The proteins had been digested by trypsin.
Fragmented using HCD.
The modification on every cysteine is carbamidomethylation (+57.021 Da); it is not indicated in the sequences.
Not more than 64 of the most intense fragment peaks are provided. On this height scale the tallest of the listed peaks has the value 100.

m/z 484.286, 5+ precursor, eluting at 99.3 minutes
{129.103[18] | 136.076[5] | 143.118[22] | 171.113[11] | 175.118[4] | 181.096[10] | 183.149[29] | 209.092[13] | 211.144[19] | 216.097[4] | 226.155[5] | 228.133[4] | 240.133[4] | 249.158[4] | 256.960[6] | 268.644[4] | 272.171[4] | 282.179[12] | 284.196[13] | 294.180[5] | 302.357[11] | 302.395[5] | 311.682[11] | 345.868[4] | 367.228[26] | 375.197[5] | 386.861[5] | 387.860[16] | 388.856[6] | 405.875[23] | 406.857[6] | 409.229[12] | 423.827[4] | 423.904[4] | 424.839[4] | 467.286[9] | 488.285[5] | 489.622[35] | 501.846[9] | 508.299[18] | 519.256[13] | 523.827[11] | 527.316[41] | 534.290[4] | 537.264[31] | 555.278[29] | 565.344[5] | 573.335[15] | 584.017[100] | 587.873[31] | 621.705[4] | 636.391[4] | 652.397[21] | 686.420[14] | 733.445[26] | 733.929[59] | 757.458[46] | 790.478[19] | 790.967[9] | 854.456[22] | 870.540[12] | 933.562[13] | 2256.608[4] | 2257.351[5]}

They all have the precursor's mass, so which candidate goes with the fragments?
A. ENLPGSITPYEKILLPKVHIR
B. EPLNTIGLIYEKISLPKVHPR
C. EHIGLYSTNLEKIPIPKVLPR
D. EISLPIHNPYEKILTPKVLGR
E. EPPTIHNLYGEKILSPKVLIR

Option B.

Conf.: 0.90
Ions assigned:
136.076 → imm. Y
143.118 → internal IG-CO
171.113 → internal IG
175.118 → y1
183.149 → internal PL-CO
209.092 → b2-H2O
211.144 → internal PL
216.097 → internal NT
226.155 → internal PK
228.133 → internal LN
272.171 → y2
284.196 → internal IGL
367.228 → y6++
409.229 → y3
467.286 → y8++
489.622 → y12+++
508.299 → y4
523.827 → y9++
527.316 → y13+++
534.290 → internal IYEK
537.264 → b5-H2O
555.278 → b5
584.017 → y15+++
587.873 → y10++
621.705 → y16+++
636.391 → y5
652.397 → y11++
733.445 → y6
733.929 → y12++
790.478 → y13++
933.562 → y8